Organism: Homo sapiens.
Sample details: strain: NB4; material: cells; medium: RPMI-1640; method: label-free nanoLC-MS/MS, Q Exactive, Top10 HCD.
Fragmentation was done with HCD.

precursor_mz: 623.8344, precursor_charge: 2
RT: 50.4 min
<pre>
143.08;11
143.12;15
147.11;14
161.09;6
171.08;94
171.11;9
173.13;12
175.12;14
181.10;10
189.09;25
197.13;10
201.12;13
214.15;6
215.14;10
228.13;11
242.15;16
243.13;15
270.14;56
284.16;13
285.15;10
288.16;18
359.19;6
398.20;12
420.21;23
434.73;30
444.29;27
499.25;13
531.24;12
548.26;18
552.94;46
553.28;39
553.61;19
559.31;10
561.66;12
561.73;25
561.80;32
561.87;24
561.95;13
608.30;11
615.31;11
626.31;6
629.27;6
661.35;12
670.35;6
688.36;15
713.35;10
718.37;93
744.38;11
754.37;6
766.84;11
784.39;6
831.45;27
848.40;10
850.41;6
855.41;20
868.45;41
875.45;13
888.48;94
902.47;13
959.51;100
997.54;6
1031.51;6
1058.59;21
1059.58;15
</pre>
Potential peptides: {"STVAGIGIQGTDK": 0.99}
Modified residues: none
Elemental formula: C52H91N15O20
Matched intensity: 54%
Bond coverage: 9 of 12
Taxon: Homo sapiens
Order taken from the database: S1-T2, G10-D12
Matched peaks:
- 959.51: y10
- 171.08: b2-18
- 888.48: y9
- 718.37: y7
- 270.14: b3-18
- 831.45: y8
- 189.09: b2
- 420.21: y4
- 1058.59: y11
- 288.16: b3
- 548.26: y5
- 242.15: int. IQ
- 143.12: int. VA-28
- 147.11: y1
- 201.12: int. TV
- 173.13: int. TV-28
- 398.20: b5-18
- 661.35: y6
- 531.24: y5-17
- 228.13: int. VAG
- 171.11: int. VA
- 161.09: a2
- 359.19: b4
- 214.15: int. IQ-28